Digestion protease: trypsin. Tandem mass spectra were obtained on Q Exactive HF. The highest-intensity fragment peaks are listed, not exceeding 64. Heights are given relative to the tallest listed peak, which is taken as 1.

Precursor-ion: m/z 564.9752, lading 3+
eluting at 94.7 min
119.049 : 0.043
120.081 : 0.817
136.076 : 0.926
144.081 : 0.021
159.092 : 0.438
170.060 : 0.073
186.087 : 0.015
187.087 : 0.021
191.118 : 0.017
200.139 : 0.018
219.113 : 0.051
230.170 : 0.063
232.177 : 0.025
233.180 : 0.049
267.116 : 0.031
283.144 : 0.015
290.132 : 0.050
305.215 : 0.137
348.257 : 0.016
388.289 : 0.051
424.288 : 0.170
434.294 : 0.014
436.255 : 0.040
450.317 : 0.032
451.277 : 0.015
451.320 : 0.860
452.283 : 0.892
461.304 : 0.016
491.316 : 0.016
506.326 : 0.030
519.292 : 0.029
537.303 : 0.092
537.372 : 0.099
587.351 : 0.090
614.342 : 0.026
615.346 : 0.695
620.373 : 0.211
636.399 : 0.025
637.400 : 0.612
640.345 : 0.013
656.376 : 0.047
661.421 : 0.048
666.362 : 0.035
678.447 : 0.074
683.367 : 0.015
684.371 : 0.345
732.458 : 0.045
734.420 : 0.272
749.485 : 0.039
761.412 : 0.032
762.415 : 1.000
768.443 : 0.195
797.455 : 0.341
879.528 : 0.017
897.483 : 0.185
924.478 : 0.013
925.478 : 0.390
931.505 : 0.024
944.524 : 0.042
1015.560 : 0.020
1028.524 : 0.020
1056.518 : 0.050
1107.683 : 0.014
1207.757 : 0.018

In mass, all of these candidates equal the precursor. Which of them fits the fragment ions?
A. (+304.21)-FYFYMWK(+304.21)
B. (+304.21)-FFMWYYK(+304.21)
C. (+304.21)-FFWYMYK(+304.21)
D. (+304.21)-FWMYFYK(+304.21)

A, peptide (+304.21)-FYFYMWK(+304.21). In terms of matched b and y ions, the counts are 9 for A, 2 for B, 2 for C and 2 for D.

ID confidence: 99%
Assignments: 120.081 [immonium F]; 136.076 [immonium Y]; 159.092 [immonium W]; 305.215 [whole tag]; 424.288 [a1]; 434.294 [y1-NH3]; 451.320 [y1]; 452.283 [b1]; 587.351 [a2]; 615.346 [b2]; 620.373 [y2-NH3]; 637.400 [y2]; 734.420 [a3]; 762.415 [b3]; 768.443 [y3]; 897.483 [a4]; 925.478 [b4]; 931.505 [y4]; 1028.524 [a5]; 1056.518 [b5]
Likely interfering peptide: (+304.21)-MTFLFANLK(+304.21) [z=3] - 537.303 [b2]; 678.447 [y3]; 684.371 [b3]; 749.485 [y4]; 797.455 [b4]; 944.524 [b5]; 1015.560 [b6]